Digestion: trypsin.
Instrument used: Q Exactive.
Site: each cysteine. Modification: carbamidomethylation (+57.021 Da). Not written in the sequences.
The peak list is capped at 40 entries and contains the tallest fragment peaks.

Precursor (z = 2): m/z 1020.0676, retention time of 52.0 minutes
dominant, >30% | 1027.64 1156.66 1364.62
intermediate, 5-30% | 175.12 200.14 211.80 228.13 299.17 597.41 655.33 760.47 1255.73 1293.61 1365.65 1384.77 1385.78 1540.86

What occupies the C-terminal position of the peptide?
That is arginine (R).

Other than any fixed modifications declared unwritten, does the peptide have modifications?
The answer is no.

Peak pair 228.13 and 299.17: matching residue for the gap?
The difference is 71.04, which corresponds to alanine (A), residue mass 71.04.

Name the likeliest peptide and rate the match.
NIAAEGVEVEPAVYPLVIR
Confidence: 99%

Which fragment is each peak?
* 175.12 = y1+
* 200.14 = a2+
* 228.13 = b2+
* 299.17 = b3+
* 597.41 = y5+
* 655.33 = b7+
* 760.47 = y6+
* 1027.64 = y9+
* 1156.66 = y10+
* 1255.73 = y11+
* 1384.77 = y12+
* 1385.78 = y12+ isotope
* 1540.86 = y14+

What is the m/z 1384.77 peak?
The ion y12+ accounts for m/z 1384.77: the last 12 residues (EVEPAVYPLVIR), charge 1+.

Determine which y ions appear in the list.
y1, y5, y6, y9, y10, y11, y12 and y14.

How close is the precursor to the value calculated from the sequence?
The error is +5.3 ppm relative to the theoretical m/z of 1020.0622.

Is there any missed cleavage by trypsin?
None present.